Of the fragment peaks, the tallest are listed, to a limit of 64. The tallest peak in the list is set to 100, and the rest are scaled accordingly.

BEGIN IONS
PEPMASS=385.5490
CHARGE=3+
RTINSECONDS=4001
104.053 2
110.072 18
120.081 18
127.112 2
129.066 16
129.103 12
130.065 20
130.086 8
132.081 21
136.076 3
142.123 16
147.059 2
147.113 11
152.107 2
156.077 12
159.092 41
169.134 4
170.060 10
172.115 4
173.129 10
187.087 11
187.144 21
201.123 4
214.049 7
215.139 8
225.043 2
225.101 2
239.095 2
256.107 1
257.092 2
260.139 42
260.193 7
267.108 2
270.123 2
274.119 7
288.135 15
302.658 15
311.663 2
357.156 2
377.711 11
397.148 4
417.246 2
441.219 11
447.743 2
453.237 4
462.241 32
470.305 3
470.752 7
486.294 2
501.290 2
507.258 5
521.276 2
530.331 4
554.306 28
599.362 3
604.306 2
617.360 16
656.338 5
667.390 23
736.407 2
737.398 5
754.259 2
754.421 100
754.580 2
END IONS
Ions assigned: 110.072 imm. H; 156.077 y1; 159.092 imm. W; 173.129 internal SI-CO; 187.144 a2; 201.123 internal SI; 215.139 b2; 256.107 internal WS-H2O; 260.139 internal TW-CO; 267.108 y2-H2O; 270.123 internal TW-H2O; 274.119 internal WS; 288.135 internal TW; 377.711 y6^2; 441.219 y3; 462.241 y7-NH3^2; 470.305 internal SIIR; 470.752 y7^2; 521.276 y8^2; 554.306 y4; 667.390 y5; 736.407 y6-H2O; 737.398 y6-NH3; 754.421 y6
Best candidate: ITWSIIREH
Est. probability: 0.99
Other candidates: -
PTMs: none
Molecular formula: C53H83N15O14
Calculated monoisotopic mass: 1153.6244 Da
Share of listed intensity explained: 62%
Cleavages seen: 7 of 8
From protein: V-type proton ATPase catalytic subunit A (Atp6v1a, P50516)
Taxon: Mus musculus
Measured neutral mass: 1153.625 Da
Order taken from the database: R7-E8

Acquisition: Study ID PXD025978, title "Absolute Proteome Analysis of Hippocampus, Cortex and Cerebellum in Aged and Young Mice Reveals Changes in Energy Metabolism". Source species: Mus musculus. The sample: strain: C57BL/10J; extract: SDS lysate, MED FASP LysC and trypsin digest. Peptides were produced with trypsin as the protease. Run on Q Exactive HF, fragmented with HCD.